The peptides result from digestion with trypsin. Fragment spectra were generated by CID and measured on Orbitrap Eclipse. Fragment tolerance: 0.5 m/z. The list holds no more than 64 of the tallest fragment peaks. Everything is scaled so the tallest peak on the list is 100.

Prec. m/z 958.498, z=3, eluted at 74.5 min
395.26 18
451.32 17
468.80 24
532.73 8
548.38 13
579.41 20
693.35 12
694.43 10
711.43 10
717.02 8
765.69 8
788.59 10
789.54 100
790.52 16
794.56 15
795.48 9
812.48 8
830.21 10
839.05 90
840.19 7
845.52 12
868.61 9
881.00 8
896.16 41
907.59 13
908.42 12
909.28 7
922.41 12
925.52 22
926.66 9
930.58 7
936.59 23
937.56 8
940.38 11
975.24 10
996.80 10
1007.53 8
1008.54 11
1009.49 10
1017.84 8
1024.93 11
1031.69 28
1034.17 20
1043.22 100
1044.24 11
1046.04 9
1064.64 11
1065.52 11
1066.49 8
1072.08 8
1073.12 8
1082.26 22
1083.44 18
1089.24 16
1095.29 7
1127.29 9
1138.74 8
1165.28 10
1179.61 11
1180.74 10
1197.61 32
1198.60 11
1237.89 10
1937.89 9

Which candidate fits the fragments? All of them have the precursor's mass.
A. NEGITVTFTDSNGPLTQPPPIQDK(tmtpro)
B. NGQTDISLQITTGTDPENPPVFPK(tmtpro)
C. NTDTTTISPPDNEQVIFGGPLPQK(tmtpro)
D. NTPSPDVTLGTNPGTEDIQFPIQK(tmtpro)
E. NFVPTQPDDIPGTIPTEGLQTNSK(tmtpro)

Selected: D, NTPSPDVTLGTNPGTEDIQFPIQK(tmtpro).

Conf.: 99%
Peak assignments: y4(2+) (395.26), y1 (451.32), y5(2+) (468.80), y6(2+) (532.73), y2 (579.41), b7-H2O (693.35), b7 or y9(2+) (711.43), y4 (789.54), y4 iso1 (790.52), b8 (812.48), y12-H2O(2+) (830.21), y12(2+) (839.05), y13(2+) (896.16), b9 (925.52), b9 iso1 (926.66), y5 (936.59), y15(2+) (975.24), y16(2+) (1031.69), b20-H2O(2+) (1034.17), b20(2+) (1043.22), y6 (1064.64), y17-H2O(2+) (1073.12), y17(2+) (1082.26), b12-H2O (1179.61), b12-H2O iso1 (1180.74), b12 (1197.61), b12 iso1 (1198.60), y20(2+) (1237.89), b19 (1937.89)